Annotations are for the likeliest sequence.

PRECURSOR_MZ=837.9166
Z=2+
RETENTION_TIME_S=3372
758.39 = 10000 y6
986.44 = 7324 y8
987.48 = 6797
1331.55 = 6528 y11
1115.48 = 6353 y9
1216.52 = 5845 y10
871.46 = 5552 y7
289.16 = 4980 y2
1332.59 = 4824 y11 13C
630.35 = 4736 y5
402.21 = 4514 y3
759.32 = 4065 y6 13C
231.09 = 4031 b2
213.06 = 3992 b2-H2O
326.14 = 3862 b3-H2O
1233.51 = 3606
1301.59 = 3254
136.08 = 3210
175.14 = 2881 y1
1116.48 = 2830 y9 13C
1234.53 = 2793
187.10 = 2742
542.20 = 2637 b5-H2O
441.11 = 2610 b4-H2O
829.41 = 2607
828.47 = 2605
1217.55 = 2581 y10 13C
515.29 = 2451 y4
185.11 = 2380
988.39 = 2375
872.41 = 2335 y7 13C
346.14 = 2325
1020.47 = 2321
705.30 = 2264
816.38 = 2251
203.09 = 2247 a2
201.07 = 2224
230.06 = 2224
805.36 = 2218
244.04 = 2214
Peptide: ETIDTEDIQDLLNR
Estimated probability: 99%
Calculated monoisotopic mass: 1673.8108 Da; Precursor mass error: +4.7 ppm; Matched intensity: 66%; Cleavages seen: 12 of 13; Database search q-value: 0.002

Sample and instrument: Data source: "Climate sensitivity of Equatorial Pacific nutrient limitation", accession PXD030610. Surface-seawater microbial communities were sampled at five major sites along a tropical Pacific transect running from iron-limited to nitrogen-limited waters, alongside nutrient-addition bioassays and fluorescence measurements. The metaproteomes, focused on Prochlorococcus nutrient-stress and photosystem proteins, were compared across the iron-to-nitrogen limitation transition. Recorded for this sample: organism: marine plankton community; material: filtered near-surface seawater particles. Proteins were proteolysed with trypsin. Recorded on Orbitrap Fusion. Expect fragment mass errors of up to 0.5 m/z.